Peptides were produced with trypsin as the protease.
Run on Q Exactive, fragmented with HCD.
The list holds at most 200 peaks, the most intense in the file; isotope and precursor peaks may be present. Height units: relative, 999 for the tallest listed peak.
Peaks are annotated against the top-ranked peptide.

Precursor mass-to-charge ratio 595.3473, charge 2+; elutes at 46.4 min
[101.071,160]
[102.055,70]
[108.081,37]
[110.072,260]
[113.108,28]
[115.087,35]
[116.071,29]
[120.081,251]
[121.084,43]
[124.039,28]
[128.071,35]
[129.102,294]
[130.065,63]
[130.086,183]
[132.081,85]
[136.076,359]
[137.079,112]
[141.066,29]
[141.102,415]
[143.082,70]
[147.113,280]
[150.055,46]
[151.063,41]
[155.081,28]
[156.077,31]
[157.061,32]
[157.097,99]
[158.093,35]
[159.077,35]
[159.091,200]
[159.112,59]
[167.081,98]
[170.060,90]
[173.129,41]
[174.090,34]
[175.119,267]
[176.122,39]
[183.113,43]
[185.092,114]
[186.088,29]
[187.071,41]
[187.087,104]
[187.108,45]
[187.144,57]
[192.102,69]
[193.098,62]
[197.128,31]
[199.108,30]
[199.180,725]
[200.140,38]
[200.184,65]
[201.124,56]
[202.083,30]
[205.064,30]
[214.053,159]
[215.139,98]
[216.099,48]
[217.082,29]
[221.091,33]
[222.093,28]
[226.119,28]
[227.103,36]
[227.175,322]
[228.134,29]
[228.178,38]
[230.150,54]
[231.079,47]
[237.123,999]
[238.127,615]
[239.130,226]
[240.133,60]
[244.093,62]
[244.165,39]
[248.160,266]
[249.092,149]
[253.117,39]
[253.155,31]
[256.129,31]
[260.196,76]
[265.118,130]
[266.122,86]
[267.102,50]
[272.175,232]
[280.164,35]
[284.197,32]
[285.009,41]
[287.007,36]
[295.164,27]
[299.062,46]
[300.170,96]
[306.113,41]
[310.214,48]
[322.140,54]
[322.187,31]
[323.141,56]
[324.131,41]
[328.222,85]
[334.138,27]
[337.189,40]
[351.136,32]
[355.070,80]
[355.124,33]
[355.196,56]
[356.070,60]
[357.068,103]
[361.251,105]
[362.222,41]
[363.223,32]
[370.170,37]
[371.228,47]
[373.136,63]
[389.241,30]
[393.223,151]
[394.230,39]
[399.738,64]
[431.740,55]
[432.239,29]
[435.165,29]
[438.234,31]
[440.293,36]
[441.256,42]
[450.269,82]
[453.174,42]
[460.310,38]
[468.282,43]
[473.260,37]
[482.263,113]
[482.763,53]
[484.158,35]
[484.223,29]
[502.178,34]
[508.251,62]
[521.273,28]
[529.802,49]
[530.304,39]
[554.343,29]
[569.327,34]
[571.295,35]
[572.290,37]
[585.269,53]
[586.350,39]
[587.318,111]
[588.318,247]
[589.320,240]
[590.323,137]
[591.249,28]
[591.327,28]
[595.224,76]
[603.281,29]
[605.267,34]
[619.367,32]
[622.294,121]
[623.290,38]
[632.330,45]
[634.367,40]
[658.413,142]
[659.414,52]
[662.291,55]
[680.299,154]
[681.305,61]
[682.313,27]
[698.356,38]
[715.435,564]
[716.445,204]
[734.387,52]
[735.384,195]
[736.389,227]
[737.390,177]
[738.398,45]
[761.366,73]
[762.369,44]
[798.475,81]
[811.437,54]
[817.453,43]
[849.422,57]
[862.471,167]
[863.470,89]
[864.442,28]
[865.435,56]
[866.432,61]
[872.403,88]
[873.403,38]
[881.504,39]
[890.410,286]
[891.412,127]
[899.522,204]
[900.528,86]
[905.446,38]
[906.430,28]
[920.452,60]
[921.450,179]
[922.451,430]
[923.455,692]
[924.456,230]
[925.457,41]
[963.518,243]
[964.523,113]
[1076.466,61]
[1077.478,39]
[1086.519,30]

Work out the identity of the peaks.
y1 +K 147.113; y2 +T 248.160; y4 +VI 460.310; y6 +PT 658.413; y7 +G 715.435; y8 +M(ox) 862.471; y8++ 431.740; y9 +T 963.518; y9++ 482.263; b2 +LL 227.175; b3 +T 328.222; y1-H2O 129.102; y1-NH3 130.086; y2-H2O 230.150; y5-H2O++ 272.175; y8-CH4SO 798.475; y8-CH4SO++ 399.738; y9-CH4SO 899.522; y9-H2O++ 473.260; y10-H2O++ 529.802; b3-H2O 310.214; b5-CH4SO 468.282; b8-H2O 811.437; a2 199.180; internal-GPT 256.129; internal-TM(ox)G 306.113; internal-GPTV 355.196; a2 iso1 200.184; b2 iso1 228.178; y8++ iso1 432.239; y9++ iso1 482.763; y10-H2O++ iso1 530.304; y6 iso1 659.414; y8 iso1 863.470; y9-CH4SO iso1 900.528; y9 iso1 964.523

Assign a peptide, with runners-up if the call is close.
LLTM(ox)GPTVITK
Confidence in the match: 99%
Could also be: none found

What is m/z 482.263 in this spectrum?
m/z 482.263 is identified as y9++, representing the last 9 residues (TMGPTVITK), charge 2+.

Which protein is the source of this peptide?
Apoptosis inhibitor 5 homolog (cass, Q9V431), residues 161 to 171.